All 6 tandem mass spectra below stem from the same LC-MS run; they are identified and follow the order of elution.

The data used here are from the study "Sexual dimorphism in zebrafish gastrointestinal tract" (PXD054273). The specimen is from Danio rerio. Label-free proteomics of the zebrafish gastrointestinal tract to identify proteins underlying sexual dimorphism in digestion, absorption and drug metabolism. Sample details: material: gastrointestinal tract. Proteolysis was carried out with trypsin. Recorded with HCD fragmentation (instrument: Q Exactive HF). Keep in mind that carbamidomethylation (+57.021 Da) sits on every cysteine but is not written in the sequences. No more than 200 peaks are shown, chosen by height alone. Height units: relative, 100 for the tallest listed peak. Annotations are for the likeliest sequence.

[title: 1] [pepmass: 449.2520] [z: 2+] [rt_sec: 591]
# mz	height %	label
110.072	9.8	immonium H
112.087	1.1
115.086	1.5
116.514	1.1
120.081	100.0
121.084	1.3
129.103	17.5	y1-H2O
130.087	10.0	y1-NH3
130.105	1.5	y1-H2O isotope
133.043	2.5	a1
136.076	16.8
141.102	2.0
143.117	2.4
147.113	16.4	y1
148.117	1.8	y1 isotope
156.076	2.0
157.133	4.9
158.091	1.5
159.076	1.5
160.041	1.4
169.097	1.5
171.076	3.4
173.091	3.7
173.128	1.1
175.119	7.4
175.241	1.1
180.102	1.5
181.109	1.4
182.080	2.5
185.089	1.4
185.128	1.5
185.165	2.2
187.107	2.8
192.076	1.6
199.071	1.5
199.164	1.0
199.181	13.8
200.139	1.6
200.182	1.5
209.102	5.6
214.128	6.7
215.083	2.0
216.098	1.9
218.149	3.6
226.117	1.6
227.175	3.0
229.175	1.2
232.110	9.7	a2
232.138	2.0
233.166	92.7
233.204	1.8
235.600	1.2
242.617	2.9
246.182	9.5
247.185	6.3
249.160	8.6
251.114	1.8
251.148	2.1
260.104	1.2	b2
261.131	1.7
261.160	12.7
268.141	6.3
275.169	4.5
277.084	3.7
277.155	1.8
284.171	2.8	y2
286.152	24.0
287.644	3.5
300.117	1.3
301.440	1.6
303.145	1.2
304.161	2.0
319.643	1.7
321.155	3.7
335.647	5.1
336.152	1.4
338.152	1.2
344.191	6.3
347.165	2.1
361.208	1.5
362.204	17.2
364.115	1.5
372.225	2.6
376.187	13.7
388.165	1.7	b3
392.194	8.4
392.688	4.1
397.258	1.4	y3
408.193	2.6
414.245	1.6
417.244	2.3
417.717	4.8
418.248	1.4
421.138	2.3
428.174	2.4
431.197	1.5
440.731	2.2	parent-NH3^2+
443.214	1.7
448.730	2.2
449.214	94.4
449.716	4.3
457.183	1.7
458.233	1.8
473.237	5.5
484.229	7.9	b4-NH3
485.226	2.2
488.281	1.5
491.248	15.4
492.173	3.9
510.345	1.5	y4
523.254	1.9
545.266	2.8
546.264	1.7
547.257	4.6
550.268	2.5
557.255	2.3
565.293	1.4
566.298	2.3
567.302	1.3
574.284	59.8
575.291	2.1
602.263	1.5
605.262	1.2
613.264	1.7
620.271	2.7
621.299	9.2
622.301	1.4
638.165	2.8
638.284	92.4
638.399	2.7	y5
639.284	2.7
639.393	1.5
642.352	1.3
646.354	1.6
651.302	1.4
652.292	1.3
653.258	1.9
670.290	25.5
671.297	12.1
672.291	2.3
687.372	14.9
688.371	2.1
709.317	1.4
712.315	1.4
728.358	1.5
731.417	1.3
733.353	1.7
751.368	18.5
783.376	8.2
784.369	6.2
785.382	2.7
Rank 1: CVQIIHK (fairly confident, 90%)
Mass error: -0.8 ppm; Explained intensity: 9%; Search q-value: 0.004

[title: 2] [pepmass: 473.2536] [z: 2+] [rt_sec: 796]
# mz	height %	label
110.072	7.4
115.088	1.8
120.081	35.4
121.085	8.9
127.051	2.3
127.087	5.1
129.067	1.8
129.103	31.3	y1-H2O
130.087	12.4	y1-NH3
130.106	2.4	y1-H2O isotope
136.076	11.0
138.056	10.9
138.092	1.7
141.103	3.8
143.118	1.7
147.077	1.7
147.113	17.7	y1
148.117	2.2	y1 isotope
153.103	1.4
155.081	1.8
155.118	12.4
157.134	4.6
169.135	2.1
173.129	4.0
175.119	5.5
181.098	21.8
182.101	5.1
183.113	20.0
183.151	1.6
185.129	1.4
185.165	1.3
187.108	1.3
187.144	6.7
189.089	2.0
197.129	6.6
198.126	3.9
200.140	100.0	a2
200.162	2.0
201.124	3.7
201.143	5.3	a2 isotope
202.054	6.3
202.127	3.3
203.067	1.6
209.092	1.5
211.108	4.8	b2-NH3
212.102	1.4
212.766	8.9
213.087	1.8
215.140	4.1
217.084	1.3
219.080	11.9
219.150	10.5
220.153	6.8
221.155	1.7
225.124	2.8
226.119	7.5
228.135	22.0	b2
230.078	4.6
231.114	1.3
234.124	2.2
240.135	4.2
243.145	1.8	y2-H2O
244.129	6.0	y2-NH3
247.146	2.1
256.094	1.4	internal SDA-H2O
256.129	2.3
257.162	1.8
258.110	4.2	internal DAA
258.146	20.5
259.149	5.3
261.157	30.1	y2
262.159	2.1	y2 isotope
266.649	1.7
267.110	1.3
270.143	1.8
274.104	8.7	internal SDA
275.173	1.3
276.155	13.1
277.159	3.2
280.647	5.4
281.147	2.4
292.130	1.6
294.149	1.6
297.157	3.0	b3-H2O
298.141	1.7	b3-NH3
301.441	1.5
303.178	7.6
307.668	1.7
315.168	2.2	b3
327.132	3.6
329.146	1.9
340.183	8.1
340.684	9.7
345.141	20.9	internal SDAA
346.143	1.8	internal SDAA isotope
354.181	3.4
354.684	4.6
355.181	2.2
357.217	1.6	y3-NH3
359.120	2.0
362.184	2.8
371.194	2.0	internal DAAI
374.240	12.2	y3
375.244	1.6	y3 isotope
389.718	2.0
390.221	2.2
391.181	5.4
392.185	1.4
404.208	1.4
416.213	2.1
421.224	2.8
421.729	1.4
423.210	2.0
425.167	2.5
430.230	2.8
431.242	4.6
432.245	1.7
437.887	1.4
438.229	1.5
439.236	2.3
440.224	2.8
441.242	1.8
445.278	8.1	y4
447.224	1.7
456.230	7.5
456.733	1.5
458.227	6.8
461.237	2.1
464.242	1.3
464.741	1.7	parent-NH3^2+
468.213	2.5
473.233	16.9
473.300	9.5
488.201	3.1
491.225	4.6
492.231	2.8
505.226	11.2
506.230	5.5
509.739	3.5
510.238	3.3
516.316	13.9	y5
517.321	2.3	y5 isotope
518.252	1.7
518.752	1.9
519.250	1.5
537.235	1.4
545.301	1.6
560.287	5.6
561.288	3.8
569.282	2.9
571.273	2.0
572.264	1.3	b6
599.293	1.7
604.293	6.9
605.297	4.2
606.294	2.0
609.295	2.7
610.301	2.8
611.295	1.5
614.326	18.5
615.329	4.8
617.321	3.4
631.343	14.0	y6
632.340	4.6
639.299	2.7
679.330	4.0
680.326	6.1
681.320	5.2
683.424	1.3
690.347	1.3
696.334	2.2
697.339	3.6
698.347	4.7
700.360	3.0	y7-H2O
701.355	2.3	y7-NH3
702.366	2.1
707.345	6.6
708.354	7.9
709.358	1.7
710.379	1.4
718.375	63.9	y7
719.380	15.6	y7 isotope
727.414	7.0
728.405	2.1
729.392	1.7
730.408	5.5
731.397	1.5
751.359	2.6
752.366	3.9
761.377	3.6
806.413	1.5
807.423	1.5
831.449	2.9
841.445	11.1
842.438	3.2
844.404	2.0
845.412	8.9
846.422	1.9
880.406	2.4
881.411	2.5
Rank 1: NLSDAAINK (confident, 99%)
Mass error: -0.1 ppm; Explained intensity: 37%; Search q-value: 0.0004

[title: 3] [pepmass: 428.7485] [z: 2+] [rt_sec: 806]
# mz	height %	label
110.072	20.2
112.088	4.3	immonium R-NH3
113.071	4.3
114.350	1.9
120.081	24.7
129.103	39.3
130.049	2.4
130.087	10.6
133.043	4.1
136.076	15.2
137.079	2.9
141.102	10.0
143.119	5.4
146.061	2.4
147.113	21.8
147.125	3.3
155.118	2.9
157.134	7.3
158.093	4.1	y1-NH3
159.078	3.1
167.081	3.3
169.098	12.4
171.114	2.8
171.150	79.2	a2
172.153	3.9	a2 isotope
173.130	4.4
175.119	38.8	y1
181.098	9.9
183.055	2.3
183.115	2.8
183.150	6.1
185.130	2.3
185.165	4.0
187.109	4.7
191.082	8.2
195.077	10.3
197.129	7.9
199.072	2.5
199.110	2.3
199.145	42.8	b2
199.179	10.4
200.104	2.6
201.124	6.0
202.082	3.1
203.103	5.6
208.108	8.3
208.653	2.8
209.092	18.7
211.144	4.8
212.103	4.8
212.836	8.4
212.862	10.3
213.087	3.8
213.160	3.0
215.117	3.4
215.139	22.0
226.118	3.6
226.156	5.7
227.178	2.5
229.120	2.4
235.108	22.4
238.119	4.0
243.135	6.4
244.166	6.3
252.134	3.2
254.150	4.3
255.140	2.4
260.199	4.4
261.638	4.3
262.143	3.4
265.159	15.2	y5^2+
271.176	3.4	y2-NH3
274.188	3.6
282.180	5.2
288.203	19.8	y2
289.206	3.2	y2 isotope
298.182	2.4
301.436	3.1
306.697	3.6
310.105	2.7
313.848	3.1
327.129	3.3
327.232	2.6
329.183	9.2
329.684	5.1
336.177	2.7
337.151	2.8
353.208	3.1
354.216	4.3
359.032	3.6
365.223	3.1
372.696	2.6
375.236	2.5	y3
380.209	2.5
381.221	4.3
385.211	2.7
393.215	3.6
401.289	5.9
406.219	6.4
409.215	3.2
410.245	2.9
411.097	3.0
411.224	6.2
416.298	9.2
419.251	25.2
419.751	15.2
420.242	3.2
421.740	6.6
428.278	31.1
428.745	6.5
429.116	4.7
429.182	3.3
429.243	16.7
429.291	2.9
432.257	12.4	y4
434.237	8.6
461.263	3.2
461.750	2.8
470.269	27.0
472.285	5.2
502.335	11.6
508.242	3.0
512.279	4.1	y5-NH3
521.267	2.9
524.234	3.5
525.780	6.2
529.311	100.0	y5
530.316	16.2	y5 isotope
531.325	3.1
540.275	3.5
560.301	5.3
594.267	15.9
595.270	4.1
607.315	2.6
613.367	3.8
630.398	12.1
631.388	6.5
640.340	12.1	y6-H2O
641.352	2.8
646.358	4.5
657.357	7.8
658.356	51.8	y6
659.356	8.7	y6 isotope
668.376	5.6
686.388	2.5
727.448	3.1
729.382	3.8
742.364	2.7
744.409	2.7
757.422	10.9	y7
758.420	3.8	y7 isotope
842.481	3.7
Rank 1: VVEPGSIR (confident, 99%)
Mass error: +1.2 ppm; Explained intensity: 34%; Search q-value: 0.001

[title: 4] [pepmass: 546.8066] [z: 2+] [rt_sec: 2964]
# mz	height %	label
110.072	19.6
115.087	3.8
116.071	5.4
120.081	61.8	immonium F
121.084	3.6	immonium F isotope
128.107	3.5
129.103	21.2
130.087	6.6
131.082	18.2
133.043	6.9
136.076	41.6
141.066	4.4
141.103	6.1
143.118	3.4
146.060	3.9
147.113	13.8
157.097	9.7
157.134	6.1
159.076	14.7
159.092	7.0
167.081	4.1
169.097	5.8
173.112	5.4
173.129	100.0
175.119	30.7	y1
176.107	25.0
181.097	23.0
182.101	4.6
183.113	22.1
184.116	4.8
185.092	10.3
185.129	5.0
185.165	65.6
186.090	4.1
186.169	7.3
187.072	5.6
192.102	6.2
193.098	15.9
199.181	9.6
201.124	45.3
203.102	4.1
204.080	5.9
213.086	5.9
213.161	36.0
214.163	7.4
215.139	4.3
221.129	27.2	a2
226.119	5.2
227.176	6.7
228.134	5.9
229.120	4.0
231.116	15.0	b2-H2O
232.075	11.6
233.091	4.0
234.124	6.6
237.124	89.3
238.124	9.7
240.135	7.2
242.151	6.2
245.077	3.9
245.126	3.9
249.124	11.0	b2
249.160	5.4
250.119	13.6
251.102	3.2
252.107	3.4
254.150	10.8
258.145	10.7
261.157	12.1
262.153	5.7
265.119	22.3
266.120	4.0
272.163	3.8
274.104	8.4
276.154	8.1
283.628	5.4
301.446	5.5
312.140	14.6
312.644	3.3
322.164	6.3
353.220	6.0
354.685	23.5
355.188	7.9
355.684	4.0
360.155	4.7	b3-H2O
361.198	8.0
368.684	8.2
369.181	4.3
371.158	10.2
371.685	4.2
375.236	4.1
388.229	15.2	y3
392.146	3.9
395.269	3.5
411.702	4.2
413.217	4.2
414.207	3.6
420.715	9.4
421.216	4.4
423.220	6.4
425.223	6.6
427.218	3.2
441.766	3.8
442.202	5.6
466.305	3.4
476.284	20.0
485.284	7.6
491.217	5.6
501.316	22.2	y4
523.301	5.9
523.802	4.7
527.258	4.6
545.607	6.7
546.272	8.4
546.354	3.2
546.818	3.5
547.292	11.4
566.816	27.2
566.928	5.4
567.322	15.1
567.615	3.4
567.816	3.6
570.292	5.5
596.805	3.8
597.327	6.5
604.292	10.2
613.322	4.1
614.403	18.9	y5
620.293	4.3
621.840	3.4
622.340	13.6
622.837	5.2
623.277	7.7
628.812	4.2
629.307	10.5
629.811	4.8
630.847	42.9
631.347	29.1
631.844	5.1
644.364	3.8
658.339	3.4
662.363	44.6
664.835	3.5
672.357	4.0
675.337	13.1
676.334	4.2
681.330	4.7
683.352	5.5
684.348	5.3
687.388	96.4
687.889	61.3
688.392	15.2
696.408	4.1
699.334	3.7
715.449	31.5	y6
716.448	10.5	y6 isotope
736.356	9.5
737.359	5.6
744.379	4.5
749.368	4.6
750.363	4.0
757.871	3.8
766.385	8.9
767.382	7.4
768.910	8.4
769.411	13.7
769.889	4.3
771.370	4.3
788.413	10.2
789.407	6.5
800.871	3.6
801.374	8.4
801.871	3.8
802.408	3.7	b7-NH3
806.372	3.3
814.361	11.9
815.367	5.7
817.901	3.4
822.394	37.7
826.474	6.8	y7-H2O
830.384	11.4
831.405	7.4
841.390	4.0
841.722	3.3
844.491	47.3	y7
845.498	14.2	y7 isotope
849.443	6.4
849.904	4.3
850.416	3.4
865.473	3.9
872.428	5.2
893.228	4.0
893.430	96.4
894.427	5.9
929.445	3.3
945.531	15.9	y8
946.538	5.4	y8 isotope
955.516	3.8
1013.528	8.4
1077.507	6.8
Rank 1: FTETLINVR (confident, 99%)
Mass error: +1.0 ppm; Explained intensity: 15%; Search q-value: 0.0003
Likely interfering peptide: SIACWTLSR [z=2] - 201.124 [b2], 262.153 [y2], 272.163 [b3], 375.236 [y3], 476.284 [y4], 662.363 [y5], 822.394 [y6], 893.430 [y7]

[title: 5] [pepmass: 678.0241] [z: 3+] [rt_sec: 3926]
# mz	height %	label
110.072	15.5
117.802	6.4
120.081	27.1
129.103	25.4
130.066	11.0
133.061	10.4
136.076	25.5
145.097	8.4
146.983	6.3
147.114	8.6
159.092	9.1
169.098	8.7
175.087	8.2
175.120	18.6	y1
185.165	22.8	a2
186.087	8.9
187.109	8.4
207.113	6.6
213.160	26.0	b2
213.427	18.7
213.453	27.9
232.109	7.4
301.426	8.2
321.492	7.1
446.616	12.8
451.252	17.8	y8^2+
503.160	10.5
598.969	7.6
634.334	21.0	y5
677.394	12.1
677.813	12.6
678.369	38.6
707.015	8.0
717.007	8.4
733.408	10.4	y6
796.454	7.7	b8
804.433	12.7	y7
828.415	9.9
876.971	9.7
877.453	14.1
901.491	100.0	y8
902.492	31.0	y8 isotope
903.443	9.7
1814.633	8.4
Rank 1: LVIGQDGIM(ox)STPAVSCVIR (fairly confident, 90%)
Mass error: +0.6 ppm; Explained intensity: 39%; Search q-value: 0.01

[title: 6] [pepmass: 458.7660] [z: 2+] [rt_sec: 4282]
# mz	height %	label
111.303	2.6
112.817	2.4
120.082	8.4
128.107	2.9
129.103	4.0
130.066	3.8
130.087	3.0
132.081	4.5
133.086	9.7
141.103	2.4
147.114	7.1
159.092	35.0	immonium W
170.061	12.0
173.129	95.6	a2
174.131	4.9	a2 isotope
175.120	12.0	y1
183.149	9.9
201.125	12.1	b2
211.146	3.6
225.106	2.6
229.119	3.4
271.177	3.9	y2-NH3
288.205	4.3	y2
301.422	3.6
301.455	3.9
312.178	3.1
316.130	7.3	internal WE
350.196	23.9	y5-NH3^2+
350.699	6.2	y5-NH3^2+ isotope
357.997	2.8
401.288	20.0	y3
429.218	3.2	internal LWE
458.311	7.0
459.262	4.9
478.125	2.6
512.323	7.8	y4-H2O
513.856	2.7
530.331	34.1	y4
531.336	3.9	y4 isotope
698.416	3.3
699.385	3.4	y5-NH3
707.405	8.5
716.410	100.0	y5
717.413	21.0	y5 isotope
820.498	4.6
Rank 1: SLWELIR (fairly confident, 95%)
Mass error: -0.4 ppm; Explained intensity: 76%; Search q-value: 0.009